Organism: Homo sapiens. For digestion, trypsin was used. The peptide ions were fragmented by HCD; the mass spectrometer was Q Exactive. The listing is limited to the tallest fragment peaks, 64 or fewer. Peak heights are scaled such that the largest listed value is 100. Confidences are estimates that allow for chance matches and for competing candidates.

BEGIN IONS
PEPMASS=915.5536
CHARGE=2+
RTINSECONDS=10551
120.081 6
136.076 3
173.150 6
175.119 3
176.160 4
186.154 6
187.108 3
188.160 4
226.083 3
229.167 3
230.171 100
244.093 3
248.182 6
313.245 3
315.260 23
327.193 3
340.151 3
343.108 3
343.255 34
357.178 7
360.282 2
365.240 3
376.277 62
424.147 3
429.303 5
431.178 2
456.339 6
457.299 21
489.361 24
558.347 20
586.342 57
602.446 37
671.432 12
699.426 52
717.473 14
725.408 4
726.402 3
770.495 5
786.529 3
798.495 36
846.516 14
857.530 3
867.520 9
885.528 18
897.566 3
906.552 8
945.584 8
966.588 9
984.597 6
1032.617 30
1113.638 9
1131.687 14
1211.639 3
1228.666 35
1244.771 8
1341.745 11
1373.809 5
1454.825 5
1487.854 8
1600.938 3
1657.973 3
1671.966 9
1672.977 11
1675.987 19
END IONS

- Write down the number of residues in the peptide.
  It contains 12 residues.

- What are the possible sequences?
  1. (+229.16)-LNELVSVEDLLK(+229.16) (0.99)

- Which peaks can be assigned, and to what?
  * 187.108 = internal VS
* 226.083 = internal NE-H2O
* 230.171 = cleaved tag
* 244.093 = internal NE
* 315.260 = a1
* 343.255 = b1
* 357.178 = internal NEL
* 376.277 = y1
* 429.303 = a2
* 431.178 = internal SVED
* 457.299 = b2
* 489.361 = y2
* 558.347 = a3
* 586.342 = b3
* 602.446 = y3
* 671.432 = a4
* 699.426 = b4
* 717.473 = y4
* 770.495 = a5
* 798.495 = b5
* 846.516 = y5
* 857.530 = a6
* 867.520 = b6-H2O
* 885.528 = b6
* 906.552 = precursor-H2O++
* 945.584 = y6
* 966.588 = b7-H2O
* 984.597 = b7
* 1032.617 = y7
* 1113.638 = b8
* 1131.687 = y8
* 1211.639 = b9-NH3
* 1228.666 = b9
* 1244.771 = y9
* 1341.745 = b10
* 1373.809 = y10
* 1454.825 = b11
* 1487.854 = y11

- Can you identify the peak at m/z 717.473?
  The ion observed at m/z 717.473 is y4. It represents the last 4 residues (DLLK), charge 1+.

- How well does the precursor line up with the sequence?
  Theory gives m/z 915.5531; the error is then +0.6 ppm.

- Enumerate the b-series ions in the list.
  b1, b2, b3, b4, b5, b6, b7, b8, b9, b10 and b11.

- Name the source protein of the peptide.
  Mitochondrial fission 1 protein (FIS1, Q9Y3D6), residues 5 to 16.